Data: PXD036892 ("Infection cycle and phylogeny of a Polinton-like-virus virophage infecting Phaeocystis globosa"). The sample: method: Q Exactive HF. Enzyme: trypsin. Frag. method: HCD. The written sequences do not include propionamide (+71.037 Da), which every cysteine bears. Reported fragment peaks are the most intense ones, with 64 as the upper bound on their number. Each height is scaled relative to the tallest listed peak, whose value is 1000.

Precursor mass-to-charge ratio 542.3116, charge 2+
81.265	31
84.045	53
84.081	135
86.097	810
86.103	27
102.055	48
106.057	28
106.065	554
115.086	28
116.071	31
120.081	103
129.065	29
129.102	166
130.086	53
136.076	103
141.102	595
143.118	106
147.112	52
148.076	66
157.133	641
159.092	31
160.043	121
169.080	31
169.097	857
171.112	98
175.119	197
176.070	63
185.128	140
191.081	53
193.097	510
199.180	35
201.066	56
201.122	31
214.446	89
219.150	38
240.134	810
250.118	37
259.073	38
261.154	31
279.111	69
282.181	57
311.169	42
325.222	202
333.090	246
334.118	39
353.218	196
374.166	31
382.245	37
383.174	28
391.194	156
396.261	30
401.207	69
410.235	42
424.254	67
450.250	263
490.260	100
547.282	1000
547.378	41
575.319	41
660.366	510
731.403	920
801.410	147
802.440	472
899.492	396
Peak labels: {"y1": 175.119, "y3": 391.194, "y4": 490.260, "y5": 547.282, "y6": 660.366, "y7": 731.403, "y8": 802.440, "y9": 899.492, "y9++": 450.250, "b2": 185.128, "b3": 282.181, "b4": 353.218, "b5": 424.254, "y3-NH3": 374.166, "a2": 157.133, "a4": 325.222, "a5": 396.261, "internal-PA-CO": 141.102, "internal-LG-CO": 143.118, "internal-PA": 169.097, "internal-LG": 171.112, "internal-PAA": 240.134, "immonium E-H2O": 84.045, "immonium L/I": 86.097, "immonium E": 102.055}
Possible peptides: {"ALPAALGVSER": "secure"}
Molecular formula: C47H82N14O15
Calculated monoisotopic mass: 1082.6084 Da
Precursor error: +0.2 ppm
Share of listed intensity explained: 72%
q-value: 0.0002
Precursor neutral mass: 1082.609 Da
Order not fixed by the main ion series: A1-L2, S9-E10